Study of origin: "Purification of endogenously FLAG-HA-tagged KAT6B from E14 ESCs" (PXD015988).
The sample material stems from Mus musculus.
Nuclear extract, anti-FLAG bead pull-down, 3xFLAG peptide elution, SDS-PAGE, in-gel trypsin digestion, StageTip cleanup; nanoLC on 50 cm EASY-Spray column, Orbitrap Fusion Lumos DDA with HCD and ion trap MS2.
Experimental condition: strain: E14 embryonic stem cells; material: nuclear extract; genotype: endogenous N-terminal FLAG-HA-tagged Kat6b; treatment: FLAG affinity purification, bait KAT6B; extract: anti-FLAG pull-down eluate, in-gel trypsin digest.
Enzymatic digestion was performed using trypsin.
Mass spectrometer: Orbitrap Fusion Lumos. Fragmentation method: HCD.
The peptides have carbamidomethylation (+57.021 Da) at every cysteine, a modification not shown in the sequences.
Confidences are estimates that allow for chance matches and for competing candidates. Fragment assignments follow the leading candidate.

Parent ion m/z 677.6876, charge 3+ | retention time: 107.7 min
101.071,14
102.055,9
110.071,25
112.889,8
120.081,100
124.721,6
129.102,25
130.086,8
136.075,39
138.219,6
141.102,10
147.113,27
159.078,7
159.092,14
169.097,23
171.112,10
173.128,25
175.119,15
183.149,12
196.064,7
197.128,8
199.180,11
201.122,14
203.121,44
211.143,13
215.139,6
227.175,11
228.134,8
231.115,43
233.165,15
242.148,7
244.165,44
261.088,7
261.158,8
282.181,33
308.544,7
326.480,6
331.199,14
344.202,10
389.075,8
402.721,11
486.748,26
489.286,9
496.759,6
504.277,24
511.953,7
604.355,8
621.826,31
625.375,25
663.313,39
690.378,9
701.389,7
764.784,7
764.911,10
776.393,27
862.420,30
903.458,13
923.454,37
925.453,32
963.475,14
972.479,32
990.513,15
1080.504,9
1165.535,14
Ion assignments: 175.12 y1, 504.28 y4, 690.38 y6, 862.42 y8, 963.48 y9, 1165.54 y11, 231.12 b2, 344.20 b3, 625.38 b6, 203.12 a2, 101.07 immonium Q, 102.06 immonium E
Call: MVIPALIQSDTGDSVEVTR
Certainty: 99%
Formula: C86H147N23O31S | Share of listed intensity explained: 22% | Bonds covered: 9 of 18 | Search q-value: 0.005 | Taxon: Mus musculus | Observed mass: 2030.041 Da | Stretches of unproven order: M1-V2, P4-L6, I7-Q8, S9-D10, G12-D13, S14-V15, E16-T18